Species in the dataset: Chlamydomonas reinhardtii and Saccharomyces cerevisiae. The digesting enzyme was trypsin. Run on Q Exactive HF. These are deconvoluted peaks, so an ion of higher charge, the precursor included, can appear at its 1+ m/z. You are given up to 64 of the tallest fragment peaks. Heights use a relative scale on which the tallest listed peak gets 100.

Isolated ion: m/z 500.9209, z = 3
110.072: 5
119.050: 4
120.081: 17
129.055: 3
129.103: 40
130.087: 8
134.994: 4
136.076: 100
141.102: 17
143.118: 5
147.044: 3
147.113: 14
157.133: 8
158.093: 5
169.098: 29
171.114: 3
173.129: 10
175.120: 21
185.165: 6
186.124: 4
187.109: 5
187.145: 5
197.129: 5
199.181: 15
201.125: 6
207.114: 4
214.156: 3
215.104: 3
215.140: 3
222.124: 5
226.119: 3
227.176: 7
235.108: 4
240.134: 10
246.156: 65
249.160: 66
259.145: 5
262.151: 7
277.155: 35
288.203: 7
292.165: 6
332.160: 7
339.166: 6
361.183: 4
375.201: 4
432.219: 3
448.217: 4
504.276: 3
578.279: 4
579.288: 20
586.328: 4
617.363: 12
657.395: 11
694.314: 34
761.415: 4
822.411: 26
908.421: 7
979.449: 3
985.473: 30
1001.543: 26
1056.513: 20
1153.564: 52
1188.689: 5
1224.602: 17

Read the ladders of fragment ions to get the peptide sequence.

The precursor is at m/z 500.9209, its charge is 3+, and its neutral mass is 1499.741 Da.

y ladder, read from the C-terminal end, beginning with water plus a proton (19.018):
y1 175.120: +156.102 = R
y2 246.156: +71.036 = A
y3 361.183: +115.027 = D
y4 432.219: +71.036 = A
y5 579.288: +147.069 = F
y6 694.314: +115.026 = D
y7 822.411: +128.097 = K
y8 985.473: +163.062 = Y
y9 1056.513: +71.040 = A
y10 1153.564: +97.051 = P
y11 1224.602: +71.038 = A
The gap from the last y ion to the whole peptide (MH+) is 276.15, which corresponds to possibly L/I + Y

Sequence with mass gaps: <276.15>APAYKDFADAR.

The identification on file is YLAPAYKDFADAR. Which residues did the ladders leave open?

Gap 276.15 -> YL (276.147)
Calculated mass 1499.741 Da; observed 1499.741 Da.

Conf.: confident
Peak labels: 120.08 imm F | 136.08 imm Y | 141.10 internal AP-28 | 158.09 y1-17 | 169.10 internal AP | 175.12 y1 | 207.11 internal AY-28 | 235.11 internal AY | 240.13 internal APA | 246.16 y2 | 249.16 a2 | 259.15 b2-18 | 277.16 b2 | 292.17 internal YK | 332.16 internal PAY | 361.18 y3 | 432.22 y4 | 579.29 y5 | 694.31 y6 | 822.41 y7 | 985.47 y8 | 1056.51 y9 | 1153.56 y10 | 1224.60 y11